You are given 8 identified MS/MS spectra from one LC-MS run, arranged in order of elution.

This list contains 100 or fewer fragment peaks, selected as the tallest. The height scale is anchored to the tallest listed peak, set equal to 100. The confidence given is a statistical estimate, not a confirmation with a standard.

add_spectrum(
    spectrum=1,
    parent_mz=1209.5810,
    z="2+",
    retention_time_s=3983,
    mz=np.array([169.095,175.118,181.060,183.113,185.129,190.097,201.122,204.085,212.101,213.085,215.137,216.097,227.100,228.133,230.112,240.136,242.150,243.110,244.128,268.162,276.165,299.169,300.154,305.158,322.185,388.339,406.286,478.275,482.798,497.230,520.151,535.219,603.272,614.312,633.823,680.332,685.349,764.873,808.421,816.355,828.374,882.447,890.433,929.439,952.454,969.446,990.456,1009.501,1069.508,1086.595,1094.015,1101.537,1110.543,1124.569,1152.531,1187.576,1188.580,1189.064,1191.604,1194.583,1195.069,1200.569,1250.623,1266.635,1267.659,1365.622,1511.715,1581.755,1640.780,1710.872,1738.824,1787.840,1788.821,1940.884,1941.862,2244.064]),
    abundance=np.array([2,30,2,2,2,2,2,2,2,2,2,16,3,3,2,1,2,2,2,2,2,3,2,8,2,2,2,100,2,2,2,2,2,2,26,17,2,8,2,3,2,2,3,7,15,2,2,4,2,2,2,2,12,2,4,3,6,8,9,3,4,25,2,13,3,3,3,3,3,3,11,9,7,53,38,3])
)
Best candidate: SQLGEVFEFDRTSLESDGVFR 99%
Formula: C106H160N28O37
Bond coverage: 11 of 20
From protein: Photosystem II CP47 reaction center protein (psbB, A0A6B9XNA4)
Species: Phaeodactylum tricornutum
Order not shown by the fragments: S1-Q2, L3-E5, F7-E8, F9-D10, S13-E15, S16-D17, G18-V19
Labelled peaks: y1 (175.12), internal SL-H2O (183.11), internal SL (201.12), b2 (216.10), internal QL (242.15), internal QLG (299.17), internal LGE (300.15), y2-NH3 (305.16), y2 (322.19), y4 (478.28), b5-H2O (497.23), b6 (614.31), y11²⁺ (633.82), y6 (680.33), y13²⁺ (764.87), b8 (890.43), y16²⁺ (952.45), b18-H2O²⁺ (990.46), y9 (1009.50), y10 (1110.54), b10 (1152.53), precursor-H2O²⁺ (1200.57), y11 (1266.64), y13-NH3 (1511.72), y14-NH3 (1640.78), b15 (1738.82), y15-NH3 (1787.84), b17 (1940.88), b20 (2244.06)

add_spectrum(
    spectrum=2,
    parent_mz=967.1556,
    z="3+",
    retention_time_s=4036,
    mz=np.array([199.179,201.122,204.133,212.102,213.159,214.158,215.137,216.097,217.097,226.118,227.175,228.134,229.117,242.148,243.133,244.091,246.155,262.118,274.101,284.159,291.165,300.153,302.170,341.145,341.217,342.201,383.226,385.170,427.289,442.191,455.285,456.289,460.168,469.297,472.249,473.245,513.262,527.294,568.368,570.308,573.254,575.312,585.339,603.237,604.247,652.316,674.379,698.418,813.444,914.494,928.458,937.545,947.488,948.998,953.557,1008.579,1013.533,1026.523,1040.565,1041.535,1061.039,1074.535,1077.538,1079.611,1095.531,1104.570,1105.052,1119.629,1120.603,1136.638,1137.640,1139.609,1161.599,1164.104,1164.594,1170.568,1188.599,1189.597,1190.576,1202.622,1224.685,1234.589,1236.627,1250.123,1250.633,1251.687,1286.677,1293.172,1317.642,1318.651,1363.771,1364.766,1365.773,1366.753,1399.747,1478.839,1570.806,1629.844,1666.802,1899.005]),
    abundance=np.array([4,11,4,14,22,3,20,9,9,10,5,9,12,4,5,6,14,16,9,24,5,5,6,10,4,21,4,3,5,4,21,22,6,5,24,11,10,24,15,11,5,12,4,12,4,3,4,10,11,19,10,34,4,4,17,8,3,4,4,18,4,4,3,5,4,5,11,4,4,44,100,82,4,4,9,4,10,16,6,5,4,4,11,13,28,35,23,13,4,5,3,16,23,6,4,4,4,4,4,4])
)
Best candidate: LDASGEPGTEKWTQIFPQTDIIPEAR 90%
Formula: C129H199N33O43
Bond coverage: 12 of 25
From protein: Galactose oxidase (PTTT1_LOCUS2844, A0A8J9X0B7)
Species: Phaeodactylum tricornutum
Order not shown by the fragments: L1-D2, S4-E6, P7-Q14, P17-Q18, P23-E24, A25-R26
Labelled peaks: a2 (201.12), internal ASG (216.10), b2 (229.12), y2 (246.16), internal DAS (274.10), b3 (300.15), internal GEPG (341.15), internal EPGT (385.17), internal PQTD (442.19), y4 (472.25), y9-NH3²⁺ (513.26), y10²⁺ (570.31), b6 (573.25), y5 (585.34), y6 (698.42), y7 (813.44), y8 (914.49), y10 (1139.61), y20²⁺ (1164.10), y11 (1286.68), b24-H2O²⁺ (1318.65), y12 (1399.75)
Further peaks fit a co-eluting peptide: LVELLLNPSPAVQTPALR (2+), giving b2 (213.16), b3 (342.20), b4 (455.29), y4 (456.29), b5 (568.37), y11 (1136.64), y13 (1363.77)

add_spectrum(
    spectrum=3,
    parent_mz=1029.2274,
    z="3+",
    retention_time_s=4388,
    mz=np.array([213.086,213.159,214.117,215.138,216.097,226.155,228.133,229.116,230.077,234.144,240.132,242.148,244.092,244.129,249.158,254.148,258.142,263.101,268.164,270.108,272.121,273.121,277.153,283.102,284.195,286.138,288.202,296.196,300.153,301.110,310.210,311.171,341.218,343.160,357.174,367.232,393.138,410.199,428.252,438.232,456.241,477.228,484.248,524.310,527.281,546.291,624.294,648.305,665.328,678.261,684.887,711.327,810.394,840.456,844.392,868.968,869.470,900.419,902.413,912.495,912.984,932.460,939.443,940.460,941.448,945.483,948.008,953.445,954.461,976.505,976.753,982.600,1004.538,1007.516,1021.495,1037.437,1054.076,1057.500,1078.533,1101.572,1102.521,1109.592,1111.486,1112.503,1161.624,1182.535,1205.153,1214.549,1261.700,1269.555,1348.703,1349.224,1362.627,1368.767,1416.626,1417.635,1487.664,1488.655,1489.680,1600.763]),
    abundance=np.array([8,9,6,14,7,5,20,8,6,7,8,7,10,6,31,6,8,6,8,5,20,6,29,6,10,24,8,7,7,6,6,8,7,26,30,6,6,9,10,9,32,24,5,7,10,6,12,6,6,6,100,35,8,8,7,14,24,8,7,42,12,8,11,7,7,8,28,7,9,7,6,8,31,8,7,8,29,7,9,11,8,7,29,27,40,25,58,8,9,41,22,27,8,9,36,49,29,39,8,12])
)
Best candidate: LYLSSLSSQVLASGPVDGFGPIRPLAPSTR 90%
Formula: C139H225N37O42
Bond coverage: 12 of 29
From protein: Nuclear pore complex protein Nup155 (PHATRDRAFT_35311, B7FY57)
Species: Phaeodactylum tricornutum
Order not shown by the fragments: L1-Y2, S8-Q9, P15-D17, G18-R30
Labelled peaks: internal ASG (216.10), a2 (249.16), internal GPV (254.15), internal GPI (268.16), internal VDG (272.12), b2 (277.15), internal VLA (284.20), internal PST (286.14), internal QVL (341.22), internal APST (357.17), b5-H2O (546.29), y13²⁺ (684.89), y16²⁺ (840.46), y17²⁺ (868.97), y17²⁺ M+1 (869.47), y18²⁺ (912.50), y19²⁺ (948.01), y20²⁺ (1004.54), y21²⁺ (1054.08), y22-NH3²⁺ (1109.59), y23²⁺ (1161.62), y24²⁺ (1205.15), y25²⁺ (1261.70), y27²⁺ (1348.70), y13 (1368.77)

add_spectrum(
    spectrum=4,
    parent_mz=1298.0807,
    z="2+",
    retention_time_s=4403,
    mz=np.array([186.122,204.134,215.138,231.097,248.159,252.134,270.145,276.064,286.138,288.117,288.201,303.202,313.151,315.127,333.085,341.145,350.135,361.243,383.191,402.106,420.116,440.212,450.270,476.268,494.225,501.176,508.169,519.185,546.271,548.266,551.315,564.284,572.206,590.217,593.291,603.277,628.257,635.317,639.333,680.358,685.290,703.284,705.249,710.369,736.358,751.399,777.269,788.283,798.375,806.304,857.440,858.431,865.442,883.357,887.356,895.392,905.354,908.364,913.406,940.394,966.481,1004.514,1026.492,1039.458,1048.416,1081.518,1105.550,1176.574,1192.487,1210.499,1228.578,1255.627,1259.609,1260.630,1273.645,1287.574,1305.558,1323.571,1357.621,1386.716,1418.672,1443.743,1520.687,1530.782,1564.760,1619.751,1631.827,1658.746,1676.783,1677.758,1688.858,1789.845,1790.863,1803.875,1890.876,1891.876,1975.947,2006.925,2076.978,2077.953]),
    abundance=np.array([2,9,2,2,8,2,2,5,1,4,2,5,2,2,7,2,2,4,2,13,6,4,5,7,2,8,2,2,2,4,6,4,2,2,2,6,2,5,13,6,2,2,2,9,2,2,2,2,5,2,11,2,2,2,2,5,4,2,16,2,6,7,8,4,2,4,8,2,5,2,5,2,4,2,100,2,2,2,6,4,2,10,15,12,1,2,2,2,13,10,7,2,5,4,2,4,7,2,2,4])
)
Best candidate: C[Carbamidomethyl]DGSVADTLGVYEFDTNAETFVGK 99%
Formula: C112H167N27O42S
Bond coverage: 21 of 23
From protein: Iron starvation induced protein (ISIP1, B7GA90)
Species: Phaeodactylum tricornutum
Order not shown by the fragments: C1-D2, G23-K24
Labelled peaks: y2-H2O (186.12), y2 (204.13), b2 (276.06), internal VAD (286.14), internal ADT (288.12), y3 (303.20), internal NAE (315.13), b3 (333.09), b4-H2O (402.11), b4 (420.12), y4 (450.27), b5-H2O (501.18), b5 (519.19), y5 (551.32), b6-H2O (572.21), b6 (590.22), y6 (680.36), b7 (705.25), y7 (751.40), b8-H2O (788.28), b8 (806.30), y8 (865.44), y9 (966.48), y10 (1081.52), y11 (1228.58), y12 (1357.62), y13 (1520.69), y14 (1619.75), y15-H2O (1658.75), y15 (1676.78), y16 (1789.85), y19 (2076.98)

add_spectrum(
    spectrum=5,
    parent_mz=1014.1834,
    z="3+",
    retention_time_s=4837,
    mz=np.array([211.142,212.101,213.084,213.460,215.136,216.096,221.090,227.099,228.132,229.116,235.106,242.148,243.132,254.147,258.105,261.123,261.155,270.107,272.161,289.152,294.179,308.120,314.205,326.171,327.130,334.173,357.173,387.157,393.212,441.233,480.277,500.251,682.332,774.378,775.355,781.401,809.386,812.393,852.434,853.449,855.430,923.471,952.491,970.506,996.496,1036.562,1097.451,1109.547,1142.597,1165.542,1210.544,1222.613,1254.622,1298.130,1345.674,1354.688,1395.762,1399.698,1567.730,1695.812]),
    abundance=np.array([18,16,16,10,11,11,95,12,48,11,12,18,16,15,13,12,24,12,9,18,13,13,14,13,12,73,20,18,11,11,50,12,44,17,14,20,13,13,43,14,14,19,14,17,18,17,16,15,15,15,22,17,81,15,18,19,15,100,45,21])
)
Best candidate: GYIISPTLEELEKTEDADLAAVSDFSVK 90%
Formula: C135H214N30O49
Bond coverage: 11 of 27
From protein: Peptidase S59 domain-containing protein (PTTT1_LOCUS11406, A0A8J9T8E7)
Species: Phaeodactylum tricornutum
Order not shown by the fragments: G1-Y2, I4-E12, T14-D16, A17-D18, S23-D24, F25-K28
Labelled peaks: b2 (221.09), internal AAV (242.15), y5-H2O²⁺ (289.15), internal IIS (314.21), b3 (334.17), internal PTLE (441.23), y4 (480.28), y6 (682.33), y15-H2O²⁺ (775.36), y7 (781.40), y8 (852.43), y9 (923.47), y10 (1036.56), y12 (1222.61), b12 (1345.67), y15 (1567.73), y16 (1695.81)

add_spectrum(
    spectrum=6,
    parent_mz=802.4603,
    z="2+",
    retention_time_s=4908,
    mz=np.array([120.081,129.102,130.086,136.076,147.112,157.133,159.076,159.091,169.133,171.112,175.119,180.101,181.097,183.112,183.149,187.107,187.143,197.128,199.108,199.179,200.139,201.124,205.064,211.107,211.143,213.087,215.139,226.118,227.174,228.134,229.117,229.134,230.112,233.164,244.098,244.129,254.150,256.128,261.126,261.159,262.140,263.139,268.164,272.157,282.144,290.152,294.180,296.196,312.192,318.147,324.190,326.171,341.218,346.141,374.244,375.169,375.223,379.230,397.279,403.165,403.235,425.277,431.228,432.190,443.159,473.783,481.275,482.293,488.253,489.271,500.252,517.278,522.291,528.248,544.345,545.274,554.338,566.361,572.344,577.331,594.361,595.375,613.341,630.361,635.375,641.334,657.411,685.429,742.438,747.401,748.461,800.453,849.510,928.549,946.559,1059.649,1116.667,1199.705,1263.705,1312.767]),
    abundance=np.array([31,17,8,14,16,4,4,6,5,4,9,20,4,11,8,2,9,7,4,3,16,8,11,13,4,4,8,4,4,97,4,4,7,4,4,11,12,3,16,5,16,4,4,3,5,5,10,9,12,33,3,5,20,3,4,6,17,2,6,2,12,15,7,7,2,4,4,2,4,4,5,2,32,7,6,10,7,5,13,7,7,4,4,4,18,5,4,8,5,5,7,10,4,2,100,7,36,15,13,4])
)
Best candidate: LNIM[Oxidation]GLPTLLFLDK 99%
Formula: C75H126N16O20S
Bond coverage: 12 of 13
From protein: Thioredoxin y (Trx-y, B5Y525)
Species: Phaeodactylum tricornutum
Order not shown by the fragments: L1-N2
Labelled peaks: F immonium (120.08), y1-H2O (129.10), y1-NH3 (130.09), y1 (147.11), internal GL (171.11), internal PT-H2O (181.10), internal LP-CO (183.15), internal TL-CO (187.14), internal TL-H2O (197.13), internal PT (199.11), internal LL-CO (199.18), a2 (200.14), internal LD-CO (201.12), internal M[Oxidation]G (205.06), b2-NH3 (211.11), internal LP (211.14), internal TL (215.14), internal LL (227.17), b2 (228.13), internal LD (229.12), internal LF-CO (233.16), y2-H2O (244.13), internal IM[Oxidation] (261.13), internal LF (261.16), y2 (262.14), internal GLP (268.16), internal LPT-H2O (294.18), internal LPT (312.19), internal IM[Oxidation]G (318.15), b3-NH3 (324.19), b3 (341.22), internal LLF (374.24), internal NIM[Oxidation] (375.17), y3 (375.22), internal LPTL (425.28), internal IM[Oxidation]GL (431.23), internal NIM[Oxidation]G (432.19), y8²⁺ (473.78), b5-CH4SO (481.28), b4 (488.25), internal LFLD (489.27), a5 (517.28), y4 (522.29), b5-NH3 (528.25), b5 (545.27), internal PTLLF (572.34), b6-CH4SO (594.36), y5 (635.38), b6-NH3 (641.33), internal PTLLFL (685.43), y6 (748.46), y7 (849.51), y8-H2O (928.55), y8 (946.56), y9 (1059.65), y10 (1116.67), y11-CH4SO (1199.71), y11 (1263.71)

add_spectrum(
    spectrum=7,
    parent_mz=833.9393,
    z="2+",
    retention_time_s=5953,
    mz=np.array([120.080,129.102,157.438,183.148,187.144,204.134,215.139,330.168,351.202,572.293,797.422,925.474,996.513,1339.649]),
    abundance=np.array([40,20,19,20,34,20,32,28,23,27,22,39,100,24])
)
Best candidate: LTIDEVAGAFADLFGK 99%
Formula: C77H119N17O24
Bond coverage: 8 of 15
From protein: NmrA-like domain-containing protein (PHATRDRAFT_50525, B7GED7)
Species: Phaeodactylum tricornutum
Order not shown by the fragments: L1-T2, D4-E5, G8-A9, F10-L13, G15-K16
Labelled peaks: F immonium (120.08), y1-H2O (129.10), a2 (187.14), y2 (204.13), b2 (215.14), internal TID (330.17), y3 (351.20), b5 (572.29), y7 (797.42), y9 (925.47), y10 (996.51), y13 (1339.65)

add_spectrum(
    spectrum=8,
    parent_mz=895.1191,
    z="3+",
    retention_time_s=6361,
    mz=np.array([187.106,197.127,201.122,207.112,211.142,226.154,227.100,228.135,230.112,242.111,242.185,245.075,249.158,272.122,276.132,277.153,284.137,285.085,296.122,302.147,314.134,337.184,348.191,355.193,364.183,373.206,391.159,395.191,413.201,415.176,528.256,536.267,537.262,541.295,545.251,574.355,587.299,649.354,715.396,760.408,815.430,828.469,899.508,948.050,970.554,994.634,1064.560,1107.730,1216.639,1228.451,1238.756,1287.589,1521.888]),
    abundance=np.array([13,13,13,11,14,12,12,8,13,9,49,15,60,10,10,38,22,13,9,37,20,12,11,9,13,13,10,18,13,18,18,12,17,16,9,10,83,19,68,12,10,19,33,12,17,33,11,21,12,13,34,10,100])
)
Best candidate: YLSTALFQDLWDEMAALKPESVGV 90%
Formula: C123H187N27O38S
Bond coverage: 9 of 23
From protein: Cysteine synthase (CysK, B7S487)
Species: Phaeodactylum tricornutum
Order not shown by the fragments: Y1-L2, T4-A5, F7-M14, P19-V24
Labelled peaks: a2 (249.16), b2 (277.15), internal PES-H2O (296.12), internal PES (314.13), internal KPE-H2O (337.18), internal KPE (355.19), b3 (364.18), internal LSTA (373.21), internal FQD (391.16), internal PESV (413.20), b5 (536.27), y6 (587.30), b6 (649.35), y7 (715.40), y8 (828.47), y9 (899.51), y10 (970.55)

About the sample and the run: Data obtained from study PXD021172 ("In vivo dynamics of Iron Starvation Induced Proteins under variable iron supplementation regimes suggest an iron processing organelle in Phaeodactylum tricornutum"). The sample comes from Phaeodactylum tricornutum. Experimental condition: material: cells. The protein sample was treated with trypsin for digestion. The mass spectrometer used for acquisition was Q Exactive Plus.